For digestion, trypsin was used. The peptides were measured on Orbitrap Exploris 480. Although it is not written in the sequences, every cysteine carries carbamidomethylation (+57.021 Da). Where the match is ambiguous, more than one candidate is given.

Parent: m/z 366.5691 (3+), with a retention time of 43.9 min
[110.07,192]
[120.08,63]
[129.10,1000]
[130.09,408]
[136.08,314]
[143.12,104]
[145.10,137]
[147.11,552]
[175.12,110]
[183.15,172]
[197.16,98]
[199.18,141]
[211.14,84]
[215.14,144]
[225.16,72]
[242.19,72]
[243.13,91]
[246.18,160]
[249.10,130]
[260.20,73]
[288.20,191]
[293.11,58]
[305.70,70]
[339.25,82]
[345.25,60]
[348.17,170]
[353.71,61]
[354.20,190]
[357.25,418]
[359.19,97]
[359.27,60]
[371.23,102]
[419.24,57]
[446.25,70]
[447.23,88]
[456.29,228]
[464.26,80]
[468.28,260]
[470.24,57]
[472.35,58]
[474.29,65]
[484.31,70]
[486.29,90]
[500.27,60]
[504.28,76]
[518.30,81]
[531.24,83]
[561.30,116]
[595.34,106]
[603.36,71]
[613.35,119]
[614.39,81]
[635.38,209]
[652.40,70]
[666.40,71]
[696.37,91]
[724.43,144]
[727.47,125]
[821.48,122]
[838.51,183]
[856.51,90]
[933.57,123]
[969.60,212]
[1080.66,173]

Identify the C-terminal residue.
Lysine, written K.

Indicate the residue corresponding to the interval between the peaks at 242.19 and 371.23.
With a residue mass of 129.04, glutamate (E) matches the gap of 129.04.

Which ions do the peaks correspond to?
* 147.11 = y1
* 260.20 = y2
* 357.25 = y3
* 486.29 = y4
* 614.39 = y5
* 727.47 = y6
* 856.51 = y7
* 969.60 = y8
* 242.19 = b2
* 371.23 = b3
* 484.31 = b4
* 838.51 = b7
* 129.10 = y1-H2O
* 130.09 = y1-NH3
* 468.28 = y4-H2O
* 225.16 = b2-NH3
* 354.20 = b3-NH3
* 724.43 = b6-NH3
* 821.48 = b7-NH3
* 500.27 = int(ELKE)

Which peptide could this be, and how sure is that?
KLELKEPIK - confident

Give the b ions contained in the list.
b2, b3, b4 and b7.

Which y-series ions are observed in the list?
y1, y2, y3, y4, y5, y6, y7 and y8.

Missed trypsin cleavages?
2, on the C-terminal side of K1 and K5.